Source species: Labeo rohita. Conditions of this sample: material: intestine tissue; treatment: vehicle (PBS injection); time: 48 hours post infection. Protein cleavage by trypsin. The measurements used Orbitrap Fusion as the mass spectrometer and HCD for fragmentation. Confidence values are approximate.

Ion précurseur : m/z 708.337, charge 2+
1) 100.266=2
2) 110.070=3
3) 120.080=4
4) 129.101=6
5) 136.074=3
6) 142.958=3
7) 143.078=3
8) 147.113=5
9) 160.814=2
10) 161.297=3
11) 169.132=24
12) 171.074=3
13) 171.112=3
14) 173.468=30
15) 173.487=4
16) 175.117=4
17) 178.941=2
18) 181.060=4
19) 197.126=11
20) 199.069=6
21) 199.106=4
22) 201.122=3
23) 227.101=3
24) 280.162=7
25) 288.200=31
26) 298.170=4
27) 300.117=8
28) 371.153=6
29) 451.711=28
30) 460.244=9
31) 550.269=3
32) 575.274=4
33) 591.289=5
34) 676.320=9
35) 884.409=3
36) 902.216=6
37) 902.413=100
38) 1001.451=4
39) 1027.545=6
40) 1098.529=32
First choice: ESTPVPETN(+0.98)GDIR
Confidence: 99%
Modified residues: deamidation on N9
Bonds covered: 7 of 12
Labelled peaks:
169.13 internal-PV-CO
171.11 internal-TP-CO
175.12 y1+
197.13 internal-PV
199.07 b2-H2O+
199.11 internal-TP
227.10 internal-PE
280.16 internal-TPV-H2O
288.20 y2+
298.17 internal-TPV
300.12 b3-H2O+
451.71 y8++
460.24 y4+
575.27 y5+
591.29 y11-H2O++
676.32 y6+
884.41 y8-H2O+
902.41 y8+
1098.53 y10+